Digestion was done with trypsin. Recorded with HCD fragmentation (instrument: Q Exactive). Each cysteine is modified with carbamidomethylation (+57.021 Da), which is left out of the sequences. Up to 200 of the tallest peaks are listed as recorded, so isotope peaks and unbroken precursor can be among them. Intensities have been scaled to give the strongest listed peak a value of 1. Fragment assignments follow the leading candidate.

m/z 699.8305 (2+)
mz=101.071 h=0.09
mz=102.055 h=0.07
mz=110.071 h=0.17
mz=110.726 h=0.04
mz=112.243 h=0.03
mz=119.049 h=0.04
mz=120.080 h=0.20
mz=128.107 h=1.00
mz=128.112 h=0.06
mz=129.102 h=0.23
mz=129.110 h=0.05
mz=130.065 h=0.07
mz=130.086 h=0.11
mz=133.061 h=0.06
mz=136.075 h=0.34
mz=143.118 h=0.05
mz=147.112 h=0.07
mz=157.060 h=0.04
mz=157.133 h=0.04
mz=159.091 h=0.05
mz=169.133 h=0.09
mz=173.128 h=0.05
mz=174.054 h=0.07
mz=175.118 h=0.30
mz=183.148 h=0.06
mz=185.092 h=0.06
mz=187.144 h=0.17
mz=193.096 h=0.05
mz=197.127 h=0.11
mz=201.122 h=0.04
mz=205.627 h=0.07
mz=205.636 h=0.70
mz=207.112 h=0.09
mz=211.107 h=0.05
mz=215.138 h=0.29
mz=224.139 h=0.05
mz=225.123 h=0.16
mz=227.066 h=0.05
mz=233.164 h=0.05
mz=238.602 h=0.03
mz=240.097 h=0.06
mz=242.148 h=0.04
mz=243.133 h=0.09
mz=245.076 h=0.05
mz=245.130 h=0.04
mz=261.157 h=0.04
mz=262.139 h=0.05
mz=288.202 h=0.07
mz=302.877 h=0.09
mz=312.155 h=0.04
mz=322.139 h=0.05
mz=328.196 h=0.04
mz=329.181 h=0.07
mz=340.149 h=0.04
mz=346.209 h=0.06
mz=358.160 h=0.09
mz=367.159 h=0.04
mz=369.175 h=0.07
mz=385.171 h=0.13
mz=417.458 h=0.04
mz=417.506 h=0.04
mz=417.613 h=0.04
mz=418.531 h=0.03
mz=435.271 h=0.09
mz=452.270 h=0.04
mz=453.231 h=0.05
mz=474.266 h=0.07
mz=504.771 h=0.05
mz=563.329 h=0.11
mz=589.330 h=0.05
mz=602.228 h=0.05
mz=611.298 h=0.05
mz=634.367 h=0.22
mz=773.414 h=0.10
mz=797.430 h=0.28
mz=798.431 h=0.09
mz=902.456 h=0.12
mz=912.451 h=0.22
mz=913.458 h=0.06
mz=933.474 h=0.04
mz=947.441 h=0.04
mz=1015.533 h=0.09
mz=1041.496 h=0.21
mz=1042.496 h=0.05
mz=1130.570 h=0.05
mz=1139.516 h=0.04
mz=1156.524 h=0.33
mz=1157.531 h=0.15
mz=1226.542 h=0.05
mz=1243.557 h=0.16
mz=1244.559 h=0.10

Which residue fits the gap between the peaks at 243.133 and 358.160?
The step is 115.027; aspartate (D) has residue mass 115.027 and matches it.

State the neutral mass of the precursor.
The expression (m/z − 1.00728) × 2 evaluates to 1397.646 Da.

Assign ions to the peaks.
175.118 is y1 +R | 288.202 is y2 +I | 435.271 is y3 +F | 563.329 is y4 +Q | 634.367 is y5 +A | 797.430 is y6 +Y | 912.451 is y7 +D | 1041.496 is y8 +E | 1156.524 is y9 +D | 1243.557 is y10 +S | 243.133 is b2 +(+42.01)-LS | 358.160 is b3 +D | 602.228 is b5 +ED | 225.123 is b2-H2O | 340.149 is b3-H2O | 128.107 is a1 | 215.138 is a2 | 227.066 is int. DE-H2O | 233.164 is int. FI-CO | 245.076 is int. DE | 261.157 is int. FI | 101.071 is imm. Q | 102.055 is imm. E | 120.080 is imm. F | 136.075 is imm. Y | 129.110 is a1 isotope | 798.431 is y6 isotope | 913.458 is y7 isotope | 1042.496 is y8 isotope | 1157.531 is y9 isotope | 1244.559 is y10 isotope

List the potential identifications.
(+42.01)-LSDEDYAQFIR
Match probability: 0.85
Could also be: none of these (0.15)

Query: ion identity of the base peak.
The peak at m/z 128.107 is a1: the first residue (L), charge 1+, minus CO.

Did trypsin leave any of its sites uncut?
The peptide contains none.